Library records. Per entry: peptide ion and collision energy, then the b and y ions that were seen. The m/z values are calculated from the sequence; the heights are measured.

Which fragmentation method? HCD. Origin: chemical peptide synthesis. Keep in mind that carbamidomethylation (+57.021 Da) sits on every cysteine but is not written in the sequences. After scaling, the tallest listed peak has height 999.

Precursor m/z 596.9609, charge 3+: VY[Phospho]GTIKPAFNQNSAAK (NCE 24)
147.113   180 (y1); 218.150   90 (y2); 343.105   430 (b2); 371.680   30 (b6²⁺)
420.207   40 (b7²⁺); 455.725   60 (b8²⁺); 490.262   40 (y5); 501.174   130 (b4)
524.265   679 (y10²⁺); 529.260   90 (b9²⁺); 588.312   559 (y11²⁺); 614.259   160 (b5)
618.321   50 (y6); 644.854   150 (y12²⁺); 695.378   40 (y13²⁺); 723.889   999 (y14²⁺)
732.363   130 (y7); 742.354   50 (b6); 750.848   30 (b13²⁺); 821.885   100 (b15²⁺)
845.403   819 (y15²⁺); 879.432   150 (y8); 1047.522   270 (y10)

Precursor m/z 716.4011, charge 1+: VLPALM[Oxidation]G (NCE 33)
213.160   60 (b2); 223.075   200 (y2); 310.213   50 (b3); 336.159   320 (y3)
381.250   150 (b4); 407.196   60 (y4); 494.334   40 (b5); 504.249   999 (y5)
617.333   40 (y6); 641.369   20 (b6)

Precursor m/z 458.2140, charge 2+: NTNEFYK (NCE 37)
147.113   779 (y1); 216.098   320 (b2); 310.176   999 (y2); 457.245   350 (y3)
586.287   180 (y4); 700.330   210 (y5); 801.378   70 (y6)

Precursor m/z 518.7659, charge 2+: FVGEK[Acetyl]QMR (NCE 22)
175.119   30 (y1); 247.144   350 (b2); 304.166   20 (b3); 306.159   20 (y2)
395.697   140 (y6²⁺); 433.208   30 (b4); 434.218   40 (y3); 445.232   120 (y7²⁺)
603.314   20 (b5); 604.324   90 (y4); 733.366   40 (y5); 790.388   999 (y6)
889.456   30 (y7)

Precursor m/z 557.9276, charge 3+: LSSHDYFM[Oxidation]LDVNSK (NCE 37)
147.113   350 (y1); 201.123   200 (b2); 234.145   869 (y2); 348.188   939 (y3)
425.214   140 (b4); 447.256   869 (y4); 540.241   559 (b5); 562.283   999 (y5)
675.367   779 (y6); 703.305   529 (b6); 822.403   380 (y7); 850.373   689 (b7)
969.471   40 (y8); 997.408   120 (b8)

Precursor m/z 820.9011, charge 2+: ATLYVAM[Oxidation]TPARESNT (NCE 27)
120.066   10 (y1); 173.092   80 (b2); 234.108   50 (y2); 286.176   270 (b3)
321.140   20 (y3); 449.239   410 (b4); 450.183   10 (y4); 547.251   20 (y10²⁺)
548.308   200 (b5); 596.785   20 (y11²⁺); 606.284   90 (y5); 619.345   90 (b6)
677.321   50 (y6); 678.317   80 (y12²⁺); 704.350   20 (b13²⁺); 734.859   40 (y13²⁺)
761.372   10 (b14²⁺); 766.380   50 (b7); 774.374   709 (y7); 867.428   50 (b8)
875.422   380 (y8); 1022.457   380 (y9); 1093.494   999 (y10); 1191.619   40 (b11)
1192.563   490 (y11); 1320.662   30 (b12); 1355.626   150 (y12); 1407.694   40 (b13)
1468.710   20 (y13)

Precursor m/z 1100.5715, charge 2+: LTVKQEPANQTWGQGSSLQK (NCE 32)
147.113   30 (y1); 215.139   120 (b2); 275.171   130 (y2); 314.207   20 (b3)
388.255   90 (y3); 442.302   90 (b4); 475.287   160 (y4); 562.320   70 (y5)
570.361   320 (b5); 619.341   280 (y6); 699.404   599 (b6); 747.400   60 (y7)
751.373   60 (y14²⁺); 804.421   480 (y8); 867.493   70 (b8); 943.971   270 (y17²⁺)
981.536   50 (b9); 990.500   300 (y9); 993.506   130 (y18²⁺); 1044.029   70 (y19²⁺)
1091.548   380 (y10); 1109.595   50 (b10); 1210.643   60 (b11); 1219.607   90 (y11)
1333.650   100 (y12); 1396.722   40 (b12); 1404.687   60 (y13); 1453.743   30 (b13)
1501.739   999 (y14); 1581.802   50 (b14); 1630.782   220 (y15); 1758.841   100 (y16)
1886.936   30 (y17)

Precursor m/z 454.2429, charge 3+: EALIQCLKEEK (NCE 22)
147.113   20 (y1); 201.087   40 (b2); 276.155   60 (y2); 403.707   160 (y6²⁺)
467.737   999 (y7²⁺); 524.279   939 (y8²⁺); 533.293   20 (y4); 580.821   390 (y9²⁺)
616.339   40 (y10²⁺); 646.377   10 (y5); 806.408   40 (y6); 934.466   10 (y7)

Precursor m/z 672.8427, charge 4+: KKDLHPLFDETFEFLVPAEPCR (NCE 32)
129.102   40 (b2²⁺); 175.119   40 (y1); 365.171   480 (y6²⁺); 414.705   30 (y7²⁺)
432.202   160 (y3); 534.272   20 (b13³⁺); 561.245   60 (y4); 612.325   20 (b10²⁺)
622.367   60 (b5); 632.282   100 (y5); 662.848   100 (b11²⁺); 729.335   999 (y6)
736.383   120 (b12²⁺); 800.904   440 (b13²⁺); 828.403   70 (y7); 874.438   330 (b14²⁺)
930.980   150 (b15²⁺); 941.487   10 (y8); 980.514   30 (b16²⁺)

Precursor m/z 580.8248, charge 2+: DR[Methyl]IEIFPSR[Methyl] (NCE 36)
189.135   300 (y1); 286.151   40 (b2); 373.219   110 (y3); 520.288   180 (y4)
523.311   999 (y8²⁺); 528.278   120 (b4); 633.372   220 (y5); 641.362   140 (b5)
762.414   260 (y6); 788.430   270 (b6); 875.499   290 (y7); 885.483   50 (b7)
972.515   110 (b8)

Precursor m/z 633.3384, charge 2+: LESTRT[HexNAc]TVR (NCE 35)
175.119   579 (y1); 243.134   110 (b2); 468.759   80 (y6²⁺); 512.275   999 (y7²⁺)
576.796   80 (y8²⁺); 587.315   70 (b5); 679.362   80 (y4)

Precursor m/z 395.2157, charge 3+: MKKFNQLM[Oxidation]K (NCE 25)
147.113   91 (y1); 260.143   45 (b2); 294.148   114 (y2); 325.178   45 (b5²⁺)
389.207   91 (b6²⁺); 407.232   159 (y3); 445.749   45 (b7²⁺); 462.752   386 (y7²⁺)
519.267   23 (b8²⁺); 526.800   999 (y8²⁺); 535.291   68 (y4); 649.334   45 (y5)
796.402   91 (y6); 924.497   45 (y7)

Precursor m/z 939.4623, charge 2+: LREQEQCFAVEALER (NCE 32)
175.119   999 (y1); 270.192   110 (b2); 399.235   80 (b3); 417.246   80 (y3)
472.716   80 (b7²⁺); 488.283   789 (y4); 581.769   270 (b9²⁺); 617.325   200 (y5)
656.336   300 (b5); 716.394   180 (y6); 731.343   70 (b12²⁺); 784.395   60 (b6)
787.431   250 (y7); 882.920   90 (y14²⁺); 934.499   250 (y8); 944.425   100 (b7)
1094.530   320 (y9); 1162.531   290 (b9); 1222.589   360 (y10); 1261.599   80 (b10)
1351.631   320 (y11); 1390.642   400 (b11); 1461.679   190 (b12); 1479.690   160 (y12)
1608.732   100 (y13); 1703.806   220 (b14)